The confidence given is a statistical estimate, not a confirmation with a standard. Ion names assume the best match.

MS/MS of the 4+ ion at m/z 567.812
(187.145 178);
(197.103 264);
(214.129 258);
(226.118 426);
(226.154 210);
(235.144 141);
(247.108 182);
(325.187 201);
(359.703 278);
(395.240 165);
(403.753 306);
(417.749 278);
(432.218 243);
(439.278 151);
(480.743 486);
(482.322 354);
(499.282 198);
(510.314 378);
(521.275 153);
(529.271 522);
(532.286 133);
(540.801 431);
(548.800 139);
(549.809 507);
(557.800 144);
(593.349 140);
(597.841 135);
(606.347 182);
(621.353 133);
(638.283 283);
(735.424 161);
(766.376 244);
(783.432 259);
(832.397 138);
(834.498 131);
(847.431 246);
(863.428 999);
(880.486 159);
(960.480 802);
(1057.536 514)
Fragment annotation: [(638.283, "y5"), (766.376, "y6"), (863.428, "y7"), (432.218, "y7 2+"), (960.480, "y8"), (480.743, "y8 2+"), (1057.536, "y9"), (529.271, "y9 2+"), (214.129, "b2"), (439.278, "b4"), (510.314, "b5"), (735.424, "b7"), (834.498, "b8"), (417.749, "b8 2+"), (499.282, "b9 2+"), (549.809, "b10 2+"), (606.347, "b11 2+"), (197.103, "b2-NH3"), (359.703, "b7-NH3 2+"), (540.801, "b10-H2O 2+"), (482.322, "a5"), (226.118, "internal-PQ"), (226.154, "internal-PK"), (325.187, "internal-PQV")]
Call: GRPKAPQVYTIPPPKEQM(diox)AK (prob. 90%)
Elemental formula: C101H166N28O29S
Calculated mass: 2267.2096 Da
Matched intensity: 76%
Bonds covered: 12 of 19
Precursor neutral mass: 2267.219 Da
Order not fixed by the main ion series: G1-R2, P3-K4, P6-Q7, E16-K20

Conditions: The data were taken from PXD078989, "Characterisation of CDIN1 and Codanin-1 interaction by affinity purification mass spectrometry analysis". The sample derives from Homo sapiens. Digested with trypsin. Fragmentation by HCD; spectra measured on Q Exactive.